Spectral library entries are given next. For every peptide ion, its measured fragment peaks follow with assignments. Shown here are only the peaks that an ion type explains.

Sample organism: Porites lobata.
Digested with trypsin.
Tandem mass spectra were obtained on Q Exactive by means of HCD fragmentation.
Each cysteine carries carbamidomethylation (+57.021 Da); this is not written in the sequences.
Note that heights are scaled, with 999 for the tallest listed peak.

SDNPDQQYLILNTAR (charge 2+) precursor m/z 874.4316
136.076 99 imm Y
175.119 281 y1
203.066 141 b2
246.156 151 y2
317.109 114 b3
341.145 311 int PDQ
347.204 179 y3
461.247 434 y4
469.204 193 int PDQQ
512.162 82 b5-NH3
574.331 999 y5
601.337 85 y10-H2O^2
687.415 651 y6
707.873 113 y12-NH3^2
716.383 410 y12^2
745.352 95 int PDQQYL
785.307 85 b7
800.499 683 y7
963.562 783 y8
1091.621 500 y9
1334.708 123 y11
1431.760 260 y12
Confidence: very strong

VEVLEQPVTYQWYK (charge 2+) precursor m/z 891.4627
129.102 86 y1-H2O
130.086 61 y1-NH3
136.076 169 imm Y
147.113 103 y1
159.092 101 imm W
185.165 125 int VL-CO
197.129 68 int PV
201.123 224 a2
213.160 137 int VL
215.139 110 int LE-CO
229.118 999 b2
240.098 61 int EQ-H2O
243.134 212 int LE
258.108 82 int EQ
298.176 45 int PVT
310.176 93 y2
324.191 45 int EVL-H2O
328.187 580 b3
342.202 169 int EVL
371.192 132 int LEQ
413.276 64 a4
441.270 102 b4
470.263 50 int VLEQ
471.245 101 int EVLE
496.256 142 y3
570.314 59 b5
589.298 80 int PVTYQ
597.801 49 y9-H2O^2
624.314 100 y4
698.373 47 b6
775.378 73 int PVTYQW
787.378 91 y5
888.425 162 y6
1084.546 794 y8
1195.581 202 y9-NH3
1212.607 90 y9
1323.630 66 y10-H2O
1341.648 181 y10
1454.732 92 y11
Confidence: very strong